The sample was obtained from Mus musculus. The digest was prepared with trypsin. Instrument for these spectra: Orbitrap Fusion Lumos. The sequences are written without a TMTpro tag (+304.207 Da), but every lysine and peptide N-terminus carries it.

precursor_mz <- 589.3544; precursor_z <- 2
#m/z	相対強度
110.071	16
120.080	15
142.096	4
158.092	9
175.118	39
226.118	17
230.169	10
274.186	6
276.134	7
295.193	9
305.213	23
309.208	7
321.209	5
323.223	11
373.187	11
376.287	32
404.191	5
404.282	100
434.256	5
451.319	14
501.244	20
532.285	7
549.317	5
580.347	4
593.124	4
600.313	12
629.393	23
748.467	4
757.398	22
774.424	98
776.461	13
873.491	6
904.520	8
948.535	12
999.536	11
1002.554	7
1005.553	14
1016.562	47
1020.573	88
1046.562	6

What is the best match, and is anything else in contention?
VPQFQVR, probability 98%

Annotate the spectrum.
404.282 b1 | 774.424 y6 | 175.118 y1 | 376.287 a1 | 305.213 intact tag | 629.393 b3 | 757.398 y6-NH3 | 501.244 int PQFQ | 226.118 int PQ | 120.080 immonium F | 776.461 b4 | 600.313 int PQFQV | 373.187 int PQF | 158.092 y1-NH3 | 904.520 b5 | 276.134 int QF | 532.285 y4-NH3 | 274.186 y2 | 404.191 int QFQ | 549.317 y4 | 580.347 p-H2O(2+) | 748.467 a4